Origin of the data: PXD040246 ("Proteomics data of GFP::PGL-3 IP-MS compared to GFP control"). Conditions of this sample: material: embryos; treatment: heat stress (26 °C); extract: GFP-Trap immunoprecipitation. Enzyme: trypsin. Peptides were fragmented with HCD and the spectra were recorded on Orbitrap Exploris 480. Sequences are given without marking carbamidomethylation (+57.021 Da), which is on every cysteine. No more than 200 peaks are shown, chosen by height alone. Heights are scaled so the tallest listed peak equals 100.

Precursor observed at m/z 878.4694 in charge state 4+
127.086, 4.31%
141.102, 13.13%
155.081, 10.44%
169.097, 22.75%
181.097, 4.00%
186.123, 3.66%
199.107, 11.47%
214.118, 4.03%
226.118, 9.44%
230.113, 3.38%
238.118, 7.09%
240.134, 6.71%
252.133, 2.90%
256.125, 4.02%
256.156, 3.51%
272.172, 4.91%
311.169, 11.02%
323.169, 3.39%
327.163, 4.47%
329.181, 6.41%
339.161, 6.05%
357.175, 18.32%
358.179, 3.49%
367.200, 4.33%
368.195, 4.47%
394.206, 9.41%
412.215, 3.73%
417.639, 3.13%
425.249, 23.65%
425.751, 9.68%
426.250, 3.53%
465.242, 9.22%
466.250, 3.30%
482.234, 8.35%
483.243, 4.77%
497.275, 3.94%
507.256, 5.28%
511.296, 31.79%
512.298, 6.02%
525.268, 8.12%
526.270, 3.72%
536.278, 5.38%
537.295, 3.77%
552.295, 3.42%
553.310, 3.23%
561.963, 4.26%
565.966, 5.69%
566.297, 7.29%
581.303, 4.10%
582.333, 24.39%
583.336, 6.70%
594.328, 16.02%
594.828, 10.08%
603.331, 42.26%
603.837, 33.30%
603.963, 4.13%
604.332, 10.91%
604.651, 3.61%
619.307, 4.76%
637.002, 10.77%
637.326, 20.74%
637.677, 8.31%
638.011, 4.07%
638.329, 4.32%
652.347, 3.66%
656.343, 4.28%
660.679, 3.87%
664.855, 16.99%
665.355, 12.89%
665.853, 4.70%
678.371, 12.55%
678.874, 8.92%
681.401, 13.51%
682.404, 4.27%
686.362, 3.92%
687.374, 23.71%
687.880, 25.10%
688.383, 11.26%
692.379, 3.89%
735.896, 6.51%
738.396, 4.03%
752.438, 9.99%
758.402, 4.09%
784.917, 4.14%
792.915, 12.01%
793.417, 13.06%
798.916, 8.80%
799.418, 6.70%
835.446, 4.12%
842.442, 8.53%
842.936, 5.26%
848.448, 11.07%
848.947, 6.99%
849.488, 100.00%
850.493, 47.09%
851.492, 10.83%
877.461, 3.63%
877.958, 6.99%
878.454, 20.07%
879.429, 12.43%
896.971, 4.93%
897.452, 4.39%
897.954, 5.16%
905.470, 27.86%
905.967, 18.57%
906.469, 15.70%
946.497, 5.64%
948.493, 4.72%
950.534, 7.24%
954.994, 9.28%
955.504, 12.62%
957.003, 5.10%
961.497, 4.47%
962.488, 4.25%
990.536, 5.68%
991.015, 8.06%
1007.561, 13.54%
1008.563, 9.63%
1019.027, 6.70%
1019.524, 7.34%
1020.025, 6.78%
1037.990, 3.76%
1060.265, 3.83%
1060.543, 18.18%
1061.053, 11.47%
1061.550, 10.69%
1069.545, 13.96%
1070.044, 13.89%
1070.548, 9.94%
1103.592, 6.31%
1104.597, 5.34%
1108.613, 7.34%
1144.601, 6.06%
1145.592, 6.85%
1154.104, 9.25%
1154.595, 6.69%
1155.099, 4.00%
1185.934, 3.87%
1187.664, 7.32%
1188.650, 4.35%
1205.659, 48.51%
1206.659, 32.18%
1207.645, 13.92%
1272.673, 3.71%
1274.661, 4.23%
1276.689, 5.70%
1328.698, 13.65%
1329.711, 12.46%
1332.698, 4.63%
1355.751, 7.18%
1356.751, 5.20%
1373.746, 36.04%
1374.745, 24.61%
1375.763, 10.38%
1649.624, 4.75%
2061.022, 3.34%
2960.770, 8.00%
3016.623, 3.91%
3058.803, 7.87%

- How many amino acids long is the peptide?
  39 residues in total.

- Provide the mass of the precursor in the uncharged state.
  The calculation (m/z − 1.00728) × 4 returns 3509.848 Da.

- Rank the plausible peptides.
  #1 GPAPAAATPARPAAQPGNVNVAGTPAPTGTPAVAPAAPR (prob. 98%)

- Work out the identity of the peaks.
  [(127.09, "a2"), (141.10, "internal PA-CO"), (155.08, "b2"), (169.10, "internal PA"), (181.10, "internal TP-H2O"), (186.12, "internal NV-CO"), (199.11, "internal TP"), (214.12, "internal NV"), (226.12, "b3"), (230.11, "internal AGT"), (240.13, "internal APA"), (256.16, "y5(2+)"), (272.17, "y2"), (311.17, "internal APAA"), (323.17, "b4"), (327.16, "internal AGTP"), (329.18, "internal VAGT"), (357.18, "internal PTGT"), (358.18, "internal PTGT iso1"), (394.21, "b5"), (412.22, "internal PAAAT"), (425.25, "y9(2+)"), (425.75, "y9(2+) iso1"), (426.25, "y9(2+) iso2"), (465.24, "b6"), (466.25, "b6 iso1"), (482.23, "internal PGNVN"), (511.30, "y5"), (512.30, "y5 iso1"), (525.27, "internal PAPTGT"), (526.27, "internal PAPTGT iso1"), (536.28, "b7"), (581.30, "internal PGNVNV"), (582.33, "y6"), (583.34, "y6 iso1"), (594.33, "y13-H2O(2+)"), (594.83, "y13-H2O(2+) iso1"), (603.33, "y13(2+)"), (603.84, "y13(2+) iso1"), (619.31, "b8-H2O"), (637.33, "b8"), (638.33, "b8 iso1"), (656.34, "b15-NH3(2+)"), (664.86, "b15(2+)"), (665.36, "b15(2+) iso1"), (665.85, "b15(2+) iso2"), (678.37, "y15-H2O(2+)"), (678.87, "y15-H2O(2+) iso1"), (681.40, "y7"), (682.40, "y7 iso1"), (687.37, "y15(2+)"), (687.88, "y15(2+) iso1"), (688.38, "y15(2+) iso2"), (752.44, "y8"), (792.92, "y18-H2O(2+)"), (793.42, "y18-NH3(2+)"), (798.92, "b18(2+)"), (799.42, "b18(2+) iso1"), (848.45, "b19(2+)"), (848.95, "b19(2+) iso1"), (849.49, "y9"), (850.49, "y9 iso1"), (851.49, "y9 iso2"), (905.47, "b20(2+)"), (905.97, "b20(2+) iso1"), (906.47, "b20(2+) iso2"), (946.50, "b21-NH3(2+)"), (950.53, "y10"), (954.99, "b21(2+)"), (955.50, "b21(2+) iso1"), (1007.56, "y11"), (1008.56, "y11 iso1"), (1019.03, "b23(2+)"), (1019.52, "b23(2+) iso1"), (1020.03, "b23(2+) iso2"), (1060.54, "b24-H2O(2+)"), (1061.05, "b24-H2O(2+) iso1"), (1061.55, "b24-H2O(2+) iso2"), (1069.55, "b24(2+)"), (1070.04, "b24(2+) iso1"), (1070.55, "b24(2+) iso2"), (1108.61, "y12"), (1144.60, "b26-H2O(2+)"), (1187.66, "y13-H2O"), (1205.66, "y13"), (1206.66, "y13 iso1"), (1276.69, "y14"), (1328.70, "b15"), (1329.71, "b15 iso1"), (1355.75, "y15-H2O"), (1356.75, "y15-H2O iso1"), (1373.75, "y15"), (1374.75, "y15 iso1")]